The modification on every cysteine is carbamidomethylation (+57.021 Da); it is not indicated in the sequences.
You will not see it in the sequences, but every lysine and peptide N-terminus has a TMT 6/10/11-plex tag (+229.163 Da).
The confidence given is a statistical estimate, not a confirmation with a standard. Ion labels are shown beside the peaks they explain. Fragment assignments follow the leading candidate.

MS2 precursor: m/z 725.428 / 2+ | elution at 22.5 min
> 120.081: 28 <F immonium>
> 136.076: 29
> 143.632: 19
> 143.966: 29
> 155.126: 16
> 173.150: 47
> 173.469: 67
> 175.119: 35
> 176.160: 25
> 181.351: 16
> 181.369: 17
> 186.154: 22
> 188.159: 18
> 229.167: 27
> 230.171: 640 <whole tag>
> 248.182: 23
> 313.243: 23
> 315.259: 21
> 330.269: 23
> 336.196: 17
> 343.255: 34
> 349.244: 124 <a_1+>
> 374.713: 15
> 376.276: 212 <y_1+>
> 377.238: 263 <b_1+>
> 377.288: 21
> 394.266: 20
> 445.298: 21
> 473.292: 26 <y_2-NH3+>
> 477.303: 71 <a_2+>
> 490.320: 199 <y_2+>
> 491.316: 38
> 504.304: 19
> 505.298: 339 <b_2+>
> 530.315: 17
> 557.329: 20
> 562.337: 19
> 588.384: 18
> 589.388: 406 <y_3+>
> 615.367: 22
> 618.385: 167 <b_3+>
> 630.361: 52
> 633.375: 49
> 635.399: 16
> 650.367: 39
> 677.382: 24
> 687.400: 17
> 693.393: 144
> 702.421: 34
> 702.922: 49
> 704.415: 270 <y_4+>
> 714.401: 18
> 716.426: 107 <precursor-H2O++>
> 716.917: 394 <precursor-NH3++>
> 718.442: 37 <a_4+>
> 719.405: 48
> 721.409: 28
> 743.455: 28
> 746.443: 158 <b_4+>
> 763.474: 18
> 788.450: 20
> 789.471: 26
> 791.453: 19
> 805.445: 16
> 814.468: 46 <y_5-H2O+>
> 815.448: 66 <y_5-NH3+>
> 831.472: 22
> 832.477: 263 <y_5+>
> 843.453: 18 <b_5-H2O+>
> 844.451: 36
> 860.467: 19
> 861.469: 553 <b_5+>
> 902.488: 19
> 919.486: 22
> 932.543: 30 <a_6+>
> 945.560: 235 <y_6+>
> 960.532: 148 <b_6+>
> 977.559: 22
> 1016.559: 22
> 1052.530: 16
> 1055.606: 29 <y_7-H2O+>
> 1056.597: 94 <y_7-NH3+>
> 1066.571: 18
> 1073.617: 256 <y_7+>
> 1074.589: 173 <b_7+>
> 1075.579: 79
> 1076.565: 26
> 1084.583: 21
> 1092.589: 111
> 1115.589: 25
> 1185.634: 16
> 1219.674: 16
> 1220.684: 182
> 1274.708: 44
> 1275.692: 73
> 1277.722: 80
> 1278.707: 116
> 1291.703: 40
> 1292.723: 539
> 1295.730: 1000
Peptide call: FQLQDVNK - firm
PTMs: only the fixed ones
Elemental formula: C60[13C]8H110N14[15N]2O18
Theoretical neutral mass: 1448.8393 Da
Matched intensity: 58%
Protein: Uncharacterized protein (CHLRE_10g421300v5, A0A2K3D970)
Order not shown by the fragments: none

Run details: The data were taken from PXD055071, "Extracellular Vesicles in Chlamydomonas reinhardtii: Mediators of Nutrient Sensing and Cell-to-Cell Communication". Organism: Chlamydomonas reinhardtii. The sample: material: extracellular vesicles from culture medium. enzyme=trypsin. Instrument: Orbitrap Fusion, HCD.